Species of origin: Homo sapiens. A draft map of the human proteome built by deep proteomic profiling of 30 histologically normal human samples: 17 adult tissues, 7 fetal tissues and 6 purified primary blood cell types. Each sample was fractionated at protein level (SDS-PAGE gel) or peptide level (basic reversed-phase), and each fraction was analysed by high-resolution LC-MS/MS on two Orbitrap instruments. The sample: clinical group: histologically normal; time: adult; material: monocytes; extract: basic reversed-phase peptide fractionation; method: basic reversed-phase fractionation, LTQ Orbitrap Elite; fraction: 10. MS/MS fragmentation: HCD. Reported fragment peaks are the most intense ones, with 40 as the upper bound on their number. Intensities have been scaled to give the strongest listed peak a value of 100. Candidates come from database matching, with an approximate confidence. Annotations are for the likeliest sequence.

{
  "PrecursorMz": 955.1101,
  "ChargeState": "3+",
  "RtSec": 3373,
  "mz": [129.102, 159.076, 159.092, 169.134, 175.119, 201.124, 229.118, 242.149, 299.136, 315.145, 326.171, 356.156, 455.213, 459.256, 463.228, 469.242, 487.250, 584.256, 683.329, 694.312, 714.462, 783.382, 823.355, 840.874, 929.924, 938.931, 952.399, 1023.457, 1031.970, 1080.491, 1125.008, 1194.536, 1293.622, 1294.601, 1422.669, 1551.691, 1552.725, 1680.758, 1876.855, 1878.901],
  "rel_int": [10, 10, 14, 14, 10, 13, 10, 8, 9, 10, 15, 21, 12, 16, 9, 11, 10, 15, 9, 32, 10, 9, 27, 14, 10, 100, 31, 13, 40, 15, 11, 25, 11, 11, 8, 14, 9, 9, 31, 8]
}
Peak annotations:
* 159.08 = b2
* 159.09 = imm. W
* 175.12 = y1
* 201.12 = int(VE-CO)
* 229.12 = int(VE)
* 242.15 = int(IQ)
* 299.14 = b4-H2O
* 315.15 = int(QW)
* 326.17 = int(PVE)
* 356.16 = b5-H2O
* 455.21 = int(PVEE)
* 459.26 = a6
* 463.23 = y5
* 469.24 = b6-H2O
* 487.25 = b6
* 584.26 = int(PVEEE)
* 683.33 = int(PVEEEV)
* 694.31 = y8
* 783.38 = b8-H2O
* 823.36 = y9
* 840.87 = y16(2+)
* 929.92 = y18-H2O(2+)
* 938.93 = y18(2+)
* 952.40 = y10
* 1023.46 = y19-NH3(2+)
* 1031.97 = y19(2+)
* 1080.49 = y11
* 1125.01 = y20(2+)
* 1194.54 = y12
* 1551.69 = y15
* 1876.86 = y18
Best candidate: TGTGGIQWWPVEEEVNKEEGSSGSSGR
Conf.: firm, 99%
Mods: none
Elemental formula: C121H183N35O46
Precursor error: +1.0 ppm
Intensity explained: 86%
From protein: Non-receptor tyrosine-protein kinase TYK2 (TYK2, P29597)
Protein positions: 319-345
Species: Homo sapiens